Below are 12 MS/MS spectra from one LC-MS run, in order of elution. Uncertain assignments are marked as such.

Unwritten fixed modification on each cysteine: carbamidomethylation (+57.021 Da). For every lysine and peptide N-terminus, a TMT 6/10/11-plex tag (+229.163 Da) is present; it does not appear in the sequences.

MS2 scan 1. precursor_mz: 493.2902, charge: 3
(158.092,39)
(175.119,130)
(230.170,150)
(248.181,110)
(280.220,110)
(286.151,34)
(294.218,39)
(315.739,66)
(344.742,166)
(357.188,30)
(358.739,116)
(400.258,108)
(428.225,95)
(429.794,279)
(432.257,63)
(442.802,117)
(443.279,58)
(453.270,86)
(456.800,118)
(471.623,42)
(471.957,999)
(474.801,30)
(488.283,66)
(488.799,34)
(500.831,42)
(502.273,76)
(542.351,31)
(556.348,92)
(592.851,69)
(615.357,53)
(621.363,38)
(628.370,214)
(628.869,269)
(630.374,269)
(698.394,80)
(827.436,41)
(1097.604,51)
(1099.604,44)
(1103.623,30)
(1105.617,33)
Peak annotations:
m/z 175.119: y1 +R
m/z 502.273: y4 +AQQ
m/z 615.357: y5 +I
m/z 294.218: b1(2+) +K
m/z 358.739: b2(2+) +E
m/z 432.257: b3(2+) +M[Oxidation]
m/z 488.799: b4(2+) +I
m/z 158.092: y1-NH3
m/z 286.151: y2-NH3
m/z 698.394: y6-CH4SO
m/z 827.436: y7-CH4SO
m/z 471.957: p-CH4SO(3+)
m/z 230.170: intact tag
Likeliest peptide: KEM[Oxidation]IAQQR
ID confidence: strong
Observed mass: 1476.849 Da

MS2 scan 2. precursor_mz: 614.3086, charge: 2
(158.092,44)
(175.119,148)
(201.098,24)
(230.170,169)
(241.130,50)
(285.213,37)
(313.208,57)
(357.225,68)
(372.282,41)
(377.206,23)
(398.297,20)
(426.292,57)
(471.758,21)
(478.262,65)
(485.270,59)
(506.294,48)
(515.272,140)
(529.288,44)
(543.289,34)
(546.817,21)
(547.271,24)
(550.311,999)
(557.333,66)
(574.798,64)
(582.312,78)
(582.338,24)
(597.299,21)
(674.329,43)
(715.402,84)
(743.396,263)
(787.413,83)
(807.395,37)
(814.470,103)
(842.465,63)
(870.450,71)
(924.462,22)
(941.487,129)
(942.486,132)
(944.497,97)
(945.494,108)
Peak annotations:
m/z 175.119: y1 +R
m/z 377.206: b1 +M[Oxidation]
m/z 807.395: b5
m/z 158.092: y1-NH3
m/z 357.225: y3-CH4SO
m/z 543.289: y5-CH4SO
m/z 674.329: y6-CH4SO
m/z 787.413: y7-CH4SO
m/z 426.292: b2-CH4SO
m/z 557.333: b3-CH4SO
m/z 743.396: b5-CH4SO
m/z 842.465: b6-CH4SO
m/z 582.312: p-CH4SO(2+)
m/z 230.170: intact tag
Likeliest peptide: M[Oxidation]LMGEVM[Oxidation]R
ID confidence: moderate
Other candidates: M[Oxidation]LM[Oxidation]GEVMR, very weak
Too few site-determining ions to place the modification firmly.
Observed mass: 1226.603 Da

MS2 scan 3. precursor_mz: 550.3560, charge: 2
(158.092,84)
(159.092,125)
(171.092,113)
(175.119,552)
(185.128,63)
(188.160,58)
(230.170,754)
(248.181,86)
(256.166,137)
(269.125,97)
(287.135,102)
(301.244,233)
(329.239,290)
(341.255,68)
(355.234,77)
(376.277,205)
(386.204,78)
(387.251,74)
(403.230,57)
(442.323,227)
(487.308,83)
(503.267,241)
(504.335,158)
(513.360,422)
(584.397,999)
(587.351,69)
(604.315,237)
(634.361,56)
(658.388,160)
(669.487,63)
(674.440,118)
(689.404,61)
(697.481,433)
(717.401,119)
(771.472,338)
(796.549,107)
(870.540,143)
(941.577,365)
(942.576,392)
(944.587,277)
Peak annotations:
m/z 175.119: y1 +R
m/z 403.230: y3 +VE
m/z 587.351: y5 +AI
m/z 658.388: y6 +A
m/z 771.472: y7 +L
m/z 329.239: b1 +V
m/z 442.323: b2 +L
m/z 513.360: b3 +A
m/z 584.397: b4 +A
m/z 697.481: b5 +I
m/z 796.549: b6 +V
m/z 158.092: y1-NH3
m/z 287.135: y2-NH3
m/z 386.204: y3-NH3
m/z 301.244: a1
m/z 669.487: a5
m/z 185.128: int LA
m/z 256.166: int LAA
m/z 355.234: int AAIV
m/z 230.170: intact tag
Likeliest peptide: VLAAIVER
ID confidence: very strong
Observed mass: 1098.697 Da

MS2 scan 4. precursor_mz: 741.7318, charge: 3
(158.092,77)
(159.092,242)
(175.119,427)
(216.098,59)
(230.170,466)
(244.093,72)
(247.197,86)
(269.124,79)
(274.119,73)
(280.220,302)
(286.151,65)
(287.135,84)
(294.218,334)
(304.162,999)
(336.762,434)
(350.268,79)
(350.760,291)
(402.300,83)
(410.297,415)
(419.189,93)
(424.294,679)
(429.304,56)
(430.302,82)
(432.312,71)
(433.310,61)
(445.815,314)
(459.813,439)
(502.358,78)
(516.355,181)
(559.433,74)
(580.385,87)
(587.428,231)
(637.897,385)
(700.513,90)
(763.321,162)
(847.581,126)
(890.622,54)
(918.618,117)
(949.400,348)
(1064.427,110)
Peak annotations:
m/z 175.119: y1 +R
m/z 304.162: y2 +E
m/z 419.189: y3 +D
m/z 763.321: y6 +SQE
m/z 949.400: y7 +W
m/z 1064.427: y8 +D
m/z 587.428: b1 +K
m/z 294.218: b1(2+)
m/z 700.513: b2 +I
m/z 350.760: b2(2+)
m/z 847.581: b3 +F
m/z 424.294: b3(2+)
m/z 918.618: b4 +A
m/z 459.813: b4(2+)
m/z 516.355: b5(2+) +L
m/z 580.385: b6(2+) +Q
m/z 637.897: b7(2+) +D
m/z 158.092: y1-NH3
m/z 286.151: y2-H2O
m/z 287.135: y2-NH3
m/z 559.433: a1
m/z 890.622: a4
m/z 216.098: int SQ
m/z 244.093: int QD
m/z 274.119: int WS
m/z 159.092: immonium W
m/z 230.170: intact tag
Likeliest peptide: KIFALQDWSQEDER
ID confidence: very strong
Observed mass: 2222.174 Da

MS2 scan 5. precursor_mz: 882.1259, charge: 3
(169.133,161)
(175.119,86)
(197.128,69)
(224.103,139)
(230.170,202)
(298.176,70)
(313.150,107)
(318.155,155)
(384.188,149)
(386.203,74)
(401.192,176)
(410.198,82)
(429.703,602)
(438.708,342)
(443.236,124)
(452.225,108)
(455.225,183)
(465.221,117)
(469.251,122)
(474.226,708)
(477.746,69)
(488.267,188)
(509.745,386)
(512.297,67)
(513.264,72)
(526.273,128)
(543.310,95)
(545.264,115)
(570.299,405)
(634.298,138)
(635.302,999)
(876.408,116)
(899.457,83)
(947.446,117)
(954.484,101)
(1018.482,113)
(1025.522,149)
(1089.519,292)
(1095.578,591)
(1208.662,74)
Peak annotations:
m/z 175.119: y1 +R
m/z 634.298: y5
m/z 488.267: b3 +NSG
m/z 635.302: b4 +M[Oxidation]
m/z 876.408: b7 +PSG
m/z 947.446: b8 +A
m/z 1018.482: b9 +A
m/z 1089.519: b10 +A
m/z 469.251: y4-CH4SO
m/z 570.299: y5-CH4SO
m/z 899.457: y8-CH4SO
m/z 1095.578: y10-CH4SO
m/z 1208.662: y11-CH4SO
m/z 954.484: b9-CH4SO
m/z 1025.522: b10-CH4SO
m/z 298.176: int PVT
m/z 313.150: int PSGA
m/z 384.188: int PSGAA
m/z 455.225: int PSGAAA
m/z 230.170: intact tag
Likeliest peptide: NSGM[Oxidation]PSGAAAIAVLPVTLDTPM[Oxidation]NR
ID confidence: strong
Observed mass: 2643.356 Da

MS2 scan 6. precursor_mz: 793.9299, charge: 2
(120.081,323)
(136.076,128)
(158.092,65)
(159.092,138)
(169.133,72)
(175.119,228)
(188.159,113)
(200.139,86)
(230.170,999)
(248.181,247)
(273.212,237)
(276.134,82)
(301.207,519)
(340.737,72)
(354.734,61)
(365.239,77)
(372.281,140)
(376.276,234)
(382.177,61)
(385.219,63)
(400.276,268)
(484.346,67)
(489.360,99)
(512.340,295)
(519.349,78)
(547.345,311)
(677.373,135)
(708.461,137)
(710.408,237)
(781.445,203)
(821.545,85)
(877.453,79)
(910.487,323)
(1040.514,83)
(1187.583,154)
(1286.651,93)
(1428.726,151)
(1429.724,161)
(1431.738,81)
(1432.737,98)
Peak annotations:
m/z 175.119: y1 +R
m/z 677.373: y5
m/z 877.453: y7 +AE
m/z 1040.514: y8 +Y
m/z 1187.583: y9 +F
m/z 1286.651: y10 +V
m/z 301.207: b1 +A
m/z 400.276: b2 +V
m/z 547.345: b3 +F
m/z 710.408: b4 +Y
m/z 781.445: b5 +A
m/z 910.487: b6 +E
m/z 158.092: y1-NH3
m/z 385.219: y3-NH3
m/z 273.212: a1
m/z 372.281: a2
m/z 519.349: a3
m/z 276.134: int FQ
m/z 382.177: int FYA
m/z 120.081: immonium F
m/z 136.076: immonium Y
m/z 230.170: intact tag
Likeliest peptide: AVFYAEFQNIR
ID confidence: very strong
Observed mass: 1585.845 Da

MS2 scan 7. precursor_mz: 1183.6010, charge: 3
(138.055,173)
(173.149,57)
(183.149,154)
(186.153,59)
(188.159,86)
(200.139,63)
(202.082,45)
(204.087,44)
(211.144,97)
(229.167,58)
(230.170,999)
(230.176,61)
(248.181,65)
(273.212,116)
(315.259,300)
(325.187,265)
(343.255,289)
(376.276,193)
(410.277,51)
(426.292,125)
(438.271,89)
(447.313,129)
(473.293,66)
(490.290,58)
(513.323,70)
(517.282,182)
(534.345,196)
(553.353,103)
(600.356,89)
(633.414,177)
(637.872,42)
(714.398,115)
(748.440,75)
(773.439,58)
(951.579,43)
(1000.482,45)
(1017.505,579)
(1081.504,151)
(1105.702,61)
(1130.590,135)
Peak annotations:
m/z 376.276: y1 +K
m/z 447.313: y2 +A
m/z 534.345: y3 +S
m/z 633.414: y4 +V
m/z 748.440: y5 +D
m/z 1105.702: y6 +K
m/z 553.353: y6(2+)
m/z 343.255: b1 +L
m/z 490.290: b2 +M[Oxidation]
m/z 1081.504: b8
m/z 426.292: b2-CH4SO
m/z 513.323: b3-CH4SO
m/z 600.356: b4-CH4SO
m/z 714.398: b5-CH4SO
m/z 1017.505: b8-CH4SO
m/z 1130.590: b9-CH4SO
m/z 315.259: a1
m/z 325.187: int PLN
m/z 438.271: int LPLN
m/z 230.170: intact tag
Likeliest peptide: LM[Oxidation]SSNSTDLPLNIECFM[Oxidation]NDKDVSAK
ID confidence: strong
Observed mass: 3547.781 Da

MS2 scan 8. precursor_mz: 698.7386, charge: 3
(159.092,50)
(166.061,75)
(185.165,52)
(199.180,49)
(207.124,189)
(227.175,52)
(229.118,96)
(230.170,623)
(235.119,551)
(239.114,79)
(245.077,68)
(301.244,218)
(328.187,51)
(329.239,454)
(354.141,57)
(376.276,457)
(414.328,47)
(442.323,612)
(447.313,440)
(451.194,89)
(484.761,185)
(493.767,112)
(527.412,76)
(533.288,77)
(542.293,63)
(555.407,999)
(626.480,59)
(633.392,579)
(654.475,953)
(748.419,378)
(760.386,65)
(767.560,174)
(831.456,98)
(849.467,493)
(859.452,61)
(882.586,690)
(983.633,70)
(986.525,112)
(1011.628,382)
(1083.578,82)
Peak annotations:
m/z 376.276: y1 +K
m/z 447.313: y2 +A
m/z 633.392: y3 +W
m/z 748.419: y4 +D
m/z 849.467: y5 +T
m/z 986.525: y6 +H
m/z 493.767: y6(2+)
m/z 1083.578: y7 +P
m/z 542.293: y7(2+)
m/z 329.239: b1 +V
m/z 442.323: b2 +L
m/z 555.407: b3 +L
m/z 654.475: b4 +V
m/z 767.560: b5 +I
m/z 882.586: b6 +D
m/z 1011.628: b7 +E
m/z 831.456: y5-H2O
m/z 484.761: y6-H2O(2+)
m/z 533.288: y7-H2O(2+)
m/z 301.244: a1
m/z 414.328: a2
m/z 527.412: a3
m/z 626.480: a4
m/z 983.633: a7
m/z 199.180: int LL-CO
m/z 207.124: int PH-CO
m/z 227.175: int LL
m/z 229.118: int ID
m/z 235.119: int PH
m/z 239.114: int HT
m/z 245.077: int DE
m/z 328.187: int VID
m/z 354.141: int HTD
m/z 451.194: int PHTD
m/z 159.092: immonium W
m/z 230.170: intact tag
Likeliest peptide: VLLVIDEPHTDWAK
ID confidence: very strong
Observed mass: 2093.194 Da

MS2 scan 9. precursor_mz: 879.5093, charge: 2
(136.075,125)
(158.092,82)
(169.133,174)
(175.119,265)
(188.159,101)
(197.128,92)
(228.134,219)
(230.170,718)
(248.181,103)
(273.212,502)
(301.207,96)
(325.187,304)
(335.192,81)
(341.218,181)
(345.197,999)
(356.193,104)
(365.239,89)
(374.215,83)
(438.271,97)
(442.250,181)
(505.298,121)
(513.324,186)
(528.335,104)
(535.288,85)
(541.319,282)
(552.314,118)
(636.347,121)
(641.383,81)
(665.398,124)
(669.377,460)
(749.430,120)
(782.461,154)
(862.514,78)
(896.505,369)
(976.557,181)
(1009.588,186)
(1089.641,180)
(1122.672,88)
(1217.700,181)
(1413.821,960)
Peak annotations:
m/z 175.119: y1 +R
m/z 374.215: y3 +QA
m/z 636.347: y5 +YV
m/z 749.430: y6 +L
m/z 862.514: y7 +L
m/z 976.557: y8 +N
m/z 1089.641: y9 +L
m/z 1217.700: y10 +Q
m/z 1413.821: y12 +PV
m/z 345.197: b1 +D
m/z 442.250: b2 +P
m/z 541.319: b3 +V
m/z 669.377: b4 +Q
m/z 782.461: b5 +L
m/z 896.505: b6 +N
m/z 1009.588: b7 +L
m/z 1122.672: b8 +L
m/z 158.092: y1-NH3
m/z 513.324: a3
m/z 641.383: a4
m/z 169.133: int PV-CO
m/z 197.128: int PV
m/z 228.134: int VQ
m/z 325.187: int PVQ
m/z 341.218: int VQL
m/z 356.193: int QLN
m/z 438.271: int PVQL
m/z 552.314: int PVQLN
m/z 665.398: int PVQLNL
m/z 136.075: immonium Y
m/z 230.170: intact tag
Likeliest peptide: DPVQLNLLYVQAR
ID confidence: very strong
Observed mass: 1757.004 Da

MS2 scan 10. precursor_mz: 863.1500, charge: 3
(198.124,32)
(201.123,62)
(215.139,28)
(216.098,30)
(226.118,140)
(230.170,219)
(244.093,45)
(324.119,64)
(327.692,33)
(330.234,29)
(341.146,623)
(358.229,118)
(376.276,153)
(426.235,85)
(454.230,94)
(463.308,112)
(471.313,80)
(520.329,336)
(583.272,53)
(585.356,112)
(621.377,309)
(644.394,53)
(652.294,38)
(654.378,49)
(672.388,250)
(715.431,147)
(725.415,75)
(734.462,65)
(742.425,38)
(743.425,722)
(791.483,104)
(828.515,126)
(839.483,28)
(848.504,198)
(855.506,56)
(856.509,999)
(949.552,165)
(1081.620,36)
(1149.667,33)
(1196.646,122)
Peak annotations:
m/z 376.276: y1 +K
m/z 463.308: y2 +S
m/z 520.329: y3 +G
m/z 621.377: y4 +T
m/z 734.462: y5 +L
m/z 791.483: y6 +G
m/z 848.504: y7 +G
m/z 949.552: y8 +T
m/z 1149.667: y10 +SL
m/z 358.229: b1 +Q
m/z 471.313: b2 +L
m/z 585.356: b3 +N
m/z 672.388: b4 +S
m/z 743.425: b5 +A
m/z 856.509: b6 +L
m/z 1081.620: b8 +PQ
m/z 1196.646: b9 +D
m/z 654.378: b4-H2O
m/z 725.415: b5-H2O
m/z 839.483: b6-NH3
m/z 330.234: a1
m/z 644.394: a4
m/z 715.431: a5
m/z 828.515: a6
m/z 198.124: int PQ-CO
m/z 201.123: int SL
m/z 215.139: int LT
m/z 216.098: int TGG
m/z 226.118: int PQ
m/z 244.093: int QD
m/z 341.146: int PQD
m/z 454.230: int LPQD
m/z 583.272: int PQDIE
m/z 230.170: intact tag
Likeliest peptide: QLNSALPQDIESLTGGLTGSK
ID confidence: very strong
Observed mass: 2586.428 Da

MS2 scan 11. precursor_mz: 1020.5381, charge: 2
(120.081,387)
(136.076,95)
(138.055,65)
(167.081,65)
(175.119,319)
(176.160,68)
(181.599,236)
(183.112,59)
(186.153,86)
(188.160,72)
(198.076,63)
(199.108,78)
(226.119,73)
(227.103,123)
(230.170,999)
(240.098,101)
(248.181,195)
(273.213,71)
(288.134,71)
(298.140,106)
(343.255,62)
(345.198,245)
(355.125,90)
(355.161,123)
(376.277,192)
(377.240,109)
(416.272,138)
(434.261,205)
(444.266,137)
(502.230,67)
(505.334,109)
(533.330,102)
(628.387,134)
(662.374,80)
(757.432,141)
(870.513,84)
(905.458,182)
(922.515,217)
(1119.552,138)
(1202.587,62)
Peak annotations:
m/z 175.119: y1 +R
m/z 345.198: b1 +D
m/z 444.266: b2 +V
m/z 628.387: b4 +LA
m/z 757.432: b5 +E
m/z 870.513: b6 +I
m/z 416.272: a2
m/z 355.161: int PEQ
m/z 502.230: int PEQF
m/z 120.081: immonium F
m/z 136.076: immonium Y
m/z 230.170: intact tag
Likeliest peptide: DVLAEIPEQFLSYMR
ID confidence: strong
Observed mass: 2039.062 Da

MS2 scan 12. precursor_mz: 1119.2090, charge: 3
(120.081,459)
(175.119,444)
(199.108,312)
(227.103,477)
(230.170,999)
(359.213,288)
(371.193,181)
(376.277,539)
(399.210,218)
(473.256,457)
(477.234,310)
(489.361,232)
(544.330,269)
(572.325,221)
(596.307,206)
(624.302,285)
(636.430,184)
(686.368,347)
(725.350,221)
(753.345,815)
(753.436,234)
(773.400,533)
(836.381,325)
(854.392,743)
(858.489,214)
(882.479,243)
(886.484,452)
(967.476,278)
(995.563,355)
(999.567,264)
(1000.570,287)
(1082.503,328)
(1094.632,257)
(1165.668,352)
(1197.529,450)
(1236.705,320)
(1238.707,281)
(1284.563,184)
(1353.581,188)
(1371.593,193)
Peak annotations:
m/z 175.119: y1 +R
m/z 399.210: y3 +SH
m/z 753.436: y6 +QIL
m/z 882.479: y7 +E
m/z 995.563: y8 +L
m/z 1094.632: y9 +V
m/z 1165.668: y10 +A
m/z 1236.705: y11 +A
m/z 477.234: b2 +SC
m/z 624.302: b3 +F
m/z 753.345: b4 +E
m/z 854.392: b5 +T
m/z 967.476: b6 +I
m/z 1082.503: b7 +D
m/z 1197.529: b8 +D
m/z 1284.563: b9 +S
m/z 1371.593: b10 +S
m/z 836.381: b5-H2O
m/z 1353.581: b10-H2O
m/z 596.307: a3
m/z 725.350: a4
m/z 199.108: int PE-CO
m/z 227.103: int PE
m/z 371.193: int LEQ
m/z 120.081: immonium F
m/z 230.170: intact tag
Likeliest peptide: SCFETIDDSSPEFNNFAAVLEQILSHR
ID confidence: very strong
Observed mass: 3354.605 Da

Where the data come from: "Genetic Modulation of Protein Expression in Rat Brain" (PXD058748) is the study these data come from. The sample was taken from Rattus norvegicus. Sample conditions: material: whole brain. Protein digestion was performed with trypsin. Peptides were fragmented with HCD and the spectra were recorded on Orbitrap Fusion.